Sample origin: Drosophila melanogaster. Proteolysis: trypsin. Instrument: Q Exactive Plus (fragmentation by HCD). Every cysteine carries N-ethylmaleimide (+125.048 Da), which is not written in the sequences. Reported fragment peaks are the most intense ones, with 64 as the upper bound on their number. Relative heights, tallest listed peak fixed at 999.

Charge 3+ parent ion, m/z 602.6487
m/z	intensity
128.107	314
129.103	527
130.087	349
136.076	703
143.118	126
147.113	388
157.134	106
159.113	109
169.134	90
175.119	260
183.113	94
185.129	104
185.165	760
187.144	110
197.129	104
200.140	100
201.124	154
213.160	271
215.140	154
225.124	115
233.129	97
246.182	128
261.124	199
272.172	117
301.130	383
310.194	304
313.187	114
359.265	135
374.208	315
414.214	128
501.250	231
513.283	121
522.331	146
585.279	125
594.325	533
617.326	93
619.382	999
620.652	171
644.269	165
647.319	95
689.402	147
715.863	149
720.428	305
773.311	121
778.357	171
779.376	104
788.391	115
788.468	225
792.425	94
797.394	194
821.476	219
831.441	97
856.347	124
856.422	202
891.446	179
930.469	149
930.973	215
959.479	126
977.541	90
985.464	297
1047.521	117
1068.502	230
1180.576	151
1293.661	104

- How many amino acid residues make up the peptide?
  The peptide has 15 residues.

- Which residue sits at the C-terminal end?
  Lysine, written K.

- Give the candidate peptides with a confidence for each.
    VIYHIDDETTPYLVK [confident]

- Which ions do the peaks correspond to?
  147.113 (y1), 246.182 (y2), 359.265 (y3), 522.331 (y4), 619.382 (y5), 310.194 (y5(2+)), 720.428 (y6), 821.476 (y7), 1180.576 (y10), 1293.661 (y11), 715.863 (y12(2+)), 797.394 (y13(2+)), 213.160 (b2), 513.283 (b4), 856.422 (b7), 985.464 (b8), 129.103 (y1-18), 130.087 (y1-17), 788.391 (y13-18(2+)), 1068.502 (b9-18), 585.279 (b10-18(2+)), 185.165 (a2), 233.129 (internal-PY-28), 261.124 (internal-PY), 301.130 (internal-YH), 374.208 (internal-PYL), 414.214 (internal-IYH), 136.076 (Y immonium)

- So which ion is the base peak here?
  m/z 619.382 is due to y5, that is, the last 5 residues (PYLVK), charge 1+.

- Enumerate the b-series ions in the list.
  b2, b4, b7 and b8.